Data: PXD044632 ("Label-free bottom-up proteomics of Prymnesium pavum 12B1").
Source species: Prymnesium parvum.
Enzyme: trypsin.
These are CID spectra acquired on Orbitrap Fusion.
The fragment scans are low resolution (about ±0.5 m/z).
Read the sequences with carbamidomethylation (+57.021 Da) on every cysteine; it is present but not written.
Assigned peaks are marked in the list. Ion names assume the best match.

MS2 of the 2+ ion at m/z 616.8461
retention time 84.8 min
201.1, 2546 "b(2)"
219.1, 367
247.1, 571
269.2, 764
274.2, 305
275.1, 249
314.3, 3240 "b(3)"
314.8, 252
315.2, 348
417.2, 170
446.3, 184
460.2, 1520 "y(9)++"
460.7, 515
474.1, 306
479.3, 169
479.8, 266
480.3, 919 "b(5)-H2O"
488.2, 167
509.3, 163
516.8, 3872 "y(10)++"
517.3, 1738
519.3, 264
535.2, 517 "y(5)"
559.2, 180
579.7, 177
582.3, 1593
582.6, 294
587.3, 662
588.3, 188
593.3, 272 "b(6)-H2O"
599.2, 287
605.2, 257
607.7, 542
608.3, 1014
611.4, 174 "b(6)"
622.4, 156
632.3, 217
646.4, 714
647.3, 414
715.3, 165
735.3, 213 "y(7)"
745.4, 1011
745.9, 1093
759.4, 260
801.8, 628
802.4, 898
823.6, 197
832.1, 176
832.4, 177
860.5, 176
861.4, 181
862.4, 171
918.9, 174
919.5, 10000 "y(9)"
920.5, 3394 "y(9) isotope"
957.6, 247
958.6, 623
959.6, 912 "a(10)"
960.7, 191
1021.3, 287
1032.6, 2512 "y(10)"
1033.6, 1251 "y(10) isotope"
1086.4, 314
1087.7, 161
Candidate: TVLPSLSSMAVK (prob. 99%)
Mods: none | Elemental formula: C54H97N13O17S | Protein match: Cation/H+ exchanger transmembrane domain-containing protein (AB1Y20_016835, A0AB34ID18) | Taxon: Prymnesium parvum